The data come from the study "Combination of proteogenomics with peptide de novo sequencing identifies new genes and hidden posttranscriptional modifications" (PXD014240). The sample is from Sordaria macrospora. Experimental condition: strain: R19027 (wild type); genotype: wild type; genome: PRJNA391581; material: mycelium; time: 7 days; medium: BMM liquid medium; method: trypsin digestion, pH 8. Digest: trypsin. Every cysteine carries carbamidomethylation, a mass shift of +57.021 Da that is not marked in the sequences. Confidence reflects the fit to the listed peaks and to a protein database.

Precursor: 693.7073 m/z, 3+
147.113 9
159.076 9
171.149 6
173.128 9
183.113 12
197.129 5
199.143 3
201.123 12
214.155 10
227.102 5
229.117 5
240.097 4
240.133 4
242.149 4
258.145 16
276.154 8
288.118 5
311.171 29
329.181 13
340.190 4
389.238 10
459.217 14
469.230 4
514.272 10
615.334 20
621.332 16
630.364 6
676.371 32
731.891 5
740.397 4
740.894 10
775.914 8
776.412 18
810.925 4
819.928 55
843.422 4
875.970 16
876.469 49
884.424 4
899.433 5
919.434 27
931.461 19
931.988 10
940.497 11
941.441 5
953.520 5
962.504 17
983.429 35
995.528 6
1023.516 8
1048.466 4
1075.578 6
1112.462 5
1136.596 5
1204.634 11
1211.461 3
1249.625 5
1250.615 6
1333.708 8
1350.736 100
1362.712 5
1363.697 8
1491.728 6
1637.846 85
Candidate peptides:
1. VTQISAEPGSRPQLPEIEK - 99%
PTMs: none | Molecular formula: C90H151N25O31 | Calculated monoisotopic mass: 2078.1008 Da | Bonds covered: 11 of 18 | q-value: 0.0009 | From protein: alanine--glyoxylate transaminase (SMACR_02504, A0A8S8ZFM6) | Specificity: one end was not made by the enzyme | Residues the ladder does not order: V1-T2, P8-R11, P12-L14, P15-E16
Marked peaks:
147.11 y1
276.15 y2
389.24 y3
615.33 y5
953.52 y8
1350.74 y12
740.40 y13 2+
775.91 y14 2+
1637.85 y15
875.97 y16 2+
201.12 b2
329.18 b3
258.15 y2-H2O
183.11 b2-H2O
311.17 b3-H2O
173.13 a2
159.08 int SA
214.16 int QI-CO
227.10 int EP
242.15 int QI
288.12 int SAE
469.23 int PEIE